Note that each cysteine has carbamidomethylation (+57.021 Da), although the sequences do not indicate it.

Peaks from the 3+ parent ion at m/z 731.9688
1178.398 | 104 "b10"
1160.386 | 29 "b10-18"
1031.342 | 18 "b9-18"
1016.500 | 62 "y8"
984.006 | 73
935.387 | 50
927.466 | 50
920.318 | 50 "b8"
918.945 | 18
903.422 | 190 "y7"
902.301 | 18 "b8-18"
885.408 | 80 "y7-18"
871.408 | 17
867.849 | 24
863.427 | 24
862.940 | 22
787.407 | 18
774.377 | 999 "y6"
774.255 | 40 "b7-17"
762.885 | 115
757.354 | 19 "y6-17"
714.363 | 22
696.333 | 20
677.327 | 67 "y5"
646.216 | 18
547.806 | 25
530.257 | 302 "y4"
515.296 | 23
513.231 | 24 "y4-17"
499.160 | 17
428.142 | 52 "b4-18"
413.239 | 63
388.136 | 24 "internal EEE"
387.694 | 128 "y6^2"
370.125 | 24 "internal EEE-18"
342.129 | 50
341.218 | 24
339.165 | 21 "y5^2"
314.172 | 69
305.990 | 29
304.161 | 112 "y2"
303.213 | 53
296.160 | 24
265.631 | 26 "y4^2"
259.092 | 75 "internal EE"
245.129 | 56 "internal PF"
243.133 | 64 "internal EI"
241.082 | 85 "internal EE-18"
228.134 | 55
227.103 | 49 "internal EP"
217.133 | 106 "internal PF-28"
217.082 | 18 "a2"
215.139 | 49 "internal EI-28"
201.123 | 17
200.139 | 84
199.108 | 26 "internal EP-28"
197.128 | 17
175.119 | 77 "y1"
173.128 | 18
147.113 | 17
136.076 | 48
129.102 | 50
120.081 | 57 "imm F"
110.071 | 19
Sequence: EDNSSEEEEEIEPFPEER, probability 0.90
Monoisotopic mass: 2192.8869 Da
Precursor error: -1.1 ppm
Intensity explained: 72%
Backbone bonds with an ion: 8 of 17
Organism: Homo sapiens
Order taken from the database: E1-E8, P15-E16

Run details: Species: Homo sapiens. The proteins had been digested by trypsin. The technique used to fragment the peptides was HCD.